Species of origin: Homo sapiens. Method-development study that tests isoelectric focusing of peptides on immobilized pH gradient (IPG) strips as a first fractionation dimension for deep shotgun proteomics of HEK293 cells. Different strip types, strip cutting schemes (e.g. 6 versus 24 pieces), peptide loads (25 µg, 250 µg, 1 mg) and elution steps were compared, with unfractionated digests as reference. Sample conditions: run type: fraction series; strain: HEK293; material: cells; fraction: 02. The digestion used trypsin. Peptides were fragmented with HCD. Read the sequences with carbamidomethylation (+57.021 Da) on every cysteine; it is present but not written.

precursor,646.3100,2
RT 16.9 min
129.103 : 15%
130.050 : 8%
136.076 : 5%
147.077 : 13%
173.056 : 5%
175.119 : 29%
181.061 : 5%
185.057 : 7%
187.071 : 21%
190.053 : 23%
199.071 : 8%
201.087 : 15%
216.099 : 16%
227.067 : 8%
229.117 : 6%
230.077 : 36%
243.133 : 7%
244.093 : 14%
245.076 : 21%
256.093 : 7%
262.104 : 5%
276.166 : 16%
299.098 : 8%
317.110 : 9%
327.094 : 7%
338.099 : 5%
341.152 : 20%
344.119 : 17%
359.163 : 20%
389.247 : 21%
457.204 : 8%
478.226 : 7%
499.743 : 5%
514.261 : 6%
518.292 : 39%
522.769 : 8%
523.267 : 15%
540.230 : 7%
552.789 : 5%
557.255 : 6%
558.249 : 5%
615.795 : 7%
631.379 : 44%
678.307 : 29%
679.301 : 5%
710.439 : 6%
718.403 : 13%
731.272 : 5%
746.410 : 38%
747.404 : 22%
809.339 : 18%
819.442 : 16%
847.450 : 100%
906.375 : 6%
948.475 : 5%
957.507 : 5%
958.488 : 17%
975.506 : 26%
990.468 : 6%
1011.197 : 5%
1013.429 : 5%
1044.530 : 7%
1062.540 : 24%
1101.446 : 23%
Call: (carb)-GESQTDIEITR (very strong)
Modified residues: carbamylation on the N-terminus; Molecular formula: C51H86N16O23; Monoisotopic mass: 1290.6052 Da; Mass error: +0.2 ppm; Explained intensity: 50%; Bond coverage: 9 of 10; Precursor neutral mass: 1290.605 Da; Residues the ladder does not order: G1-E2
Peak identities:
129.103 : 15% [?]
130.050 : 8% [?]
136.076 : 5% [?]
147.077 : 13% [?]
173.056 : 5% [?]
175.119 : 29% [y1]
181.061 : 5% [?]
185.057 : 7% [?]
187.071 : 21% [?]
190.053 : 23% [?]
199.071 : 8% [?]
201.087 : 15% [?]
216.099 : 16% [internal SQ]
227.067 : 8% [?]
229.117 : 6% [internal DI]
230.077 : 36% [b2]
243.133 : 7% [internal IE]
244.093 : 14% [?]
245.076 : 21% [?]
256.093 : 7% [?]
262.104 : 5% [?]
276.166 : 16% [y2]
299.098 : 8% [b3-H2O]
317.110 : 9% [b3]
327.094 : 7% [?]
338.099 : 5% [?]
341.152 : 20% [?]
344.119 : 17% [?]
359.163 : 20% [?]
389.247 : 21% [y3]
457.204 : 8% [?]
478.226 : 7% [?]
499.743 : 5% [?]
514.261 : 6% [?]
518.292 : 39% [y4]
522.769 : 8% [y9-H2O^2]
523.267 : 15% [y9-NH3^2]
540.230 : 7% [?]
552.789 : 5% [?]
557.255 : 6% [?]
558.249 : 5% [?]
615.795 : 7% [?]
631.379 : 44% [y5]
678.307 : 29% [?]
679.301 : 5% [?]
710.439 : 6% [?]
718.403 : 13% [?]
731.272 : 5% [?]
746.410 : 38% [y6]
747.404 : 22% [?]
809.339 : 18% [?]
819.442 : 16% [?]
847.450 : 100% [y7]
906.375 : 6% [?]
948.475 : 5% [?]
957.507 : 5% [y8-H2O]
958.488 : 17% [y8-NH3]
975.506 : 26% [y8]
990.468 : 6% [?]
1011.197 : 5% [?]
1013.429 : 5% [?]
1044.530 : 7% [y9-H2O]
1062.540 : 24% [y9]
1101.446 : 23% [?]